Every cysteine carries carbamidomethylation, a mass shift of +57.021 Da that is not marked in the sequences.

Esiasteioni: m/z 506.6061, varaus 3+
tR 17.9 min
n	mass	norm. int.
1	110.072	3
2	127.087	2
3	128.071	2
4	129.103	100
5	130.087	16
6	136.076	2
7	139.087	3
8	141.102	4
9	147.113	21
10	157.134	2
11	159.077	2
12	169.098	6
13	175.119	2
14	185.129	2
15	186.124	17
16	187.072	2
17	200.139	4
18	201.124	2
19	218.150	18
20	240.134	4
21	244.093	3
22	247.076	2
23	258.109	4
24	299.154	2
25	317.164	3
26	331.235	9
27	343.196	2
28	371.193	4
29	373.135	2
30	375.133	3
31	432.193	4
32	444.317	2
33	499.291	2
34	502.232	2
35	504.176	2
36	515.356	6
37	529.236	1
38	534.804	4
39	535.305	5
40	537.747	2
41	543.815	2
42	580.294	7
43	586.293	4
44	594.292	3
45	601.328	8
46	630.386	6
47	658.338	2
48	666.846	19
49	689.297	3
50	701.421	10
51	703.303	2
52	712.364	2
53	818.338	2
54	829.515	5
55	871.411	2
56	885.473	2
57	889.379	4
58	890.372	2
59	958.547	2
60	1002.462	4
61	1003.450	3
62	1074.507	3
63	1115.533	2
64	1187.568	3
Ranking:
1. GKMDQEKADAILAK | 99%
Molecular formula: C64H112N18O22S; Bonds covered: 12 of 13; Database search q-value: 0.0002; Protein's organism: Anaerostipes caccae; Measured neutral mass: 1516.796 Da; Residues whose order the peaks leave open: G1-K2
Interpreted peaks: 147.113 [y1 +K]; 218.150 [y2 +A]; 331.235 [y3 +L]; 444.317 [y4 +I]; 515.356 [y5 +A]; 630.386 [y6 +D]; 701.421 [y7 +A]; 829.515 [y8 +K]; 958.547 [y9 +E]; 543.815 [y10^2+ +Q]; 601.328 [y11^2+ +D]; 666.846 [y12^2+ +M]; 186.124 [b2 +GK]; 317.164 [b3 +M]; 432.193 [b4 +D]; 689.297 [b6 +QE]; 1003.450 [b9 +KAD]; 502.232 [b9^2+]; 1074.507 [b10 +A]; 537.747 [b10^2+]; 1187.568 [b11 +I]; 594.292 [b11^2+]; 129.103 [y1-H2O]; 130.087 [y1-NH3]; 200.139 [y2-H2O]; 201.124 [y2-NH3]; 534.804 [y10-H2O^2+]; 535.305 [y10-NH3^2+]; 658.338 [y12-NH3^2+]; 169.098 [b2-NH3]; 299.154 [b3-H2O]; 871.411 [b8-NH3]; 529.236 [b10-NH3^2+]; 157.134 [int. AI-CO]; 159.077 [int. AD-CO]; 185.129 [int. AI]; 187.072 [int. AD]; 244.093 [int. DQ]; 247.076 [int. MD]; 258.109 [int. QE]; 371.193 [int. ADAI]; 373.135 [int. DQE]; 375.133 [int. MDQ]; 504.176 [int. MDQE]

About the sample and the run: The study covers Anaerostipes caccae and Pseudoramibacter alactolyticus. Conditions of this sample: material: cells; time: mid-exponential phase. Protein cleavage by trypsin. Fragmentation was carried out by HCD, with Q Exactive as the instrument.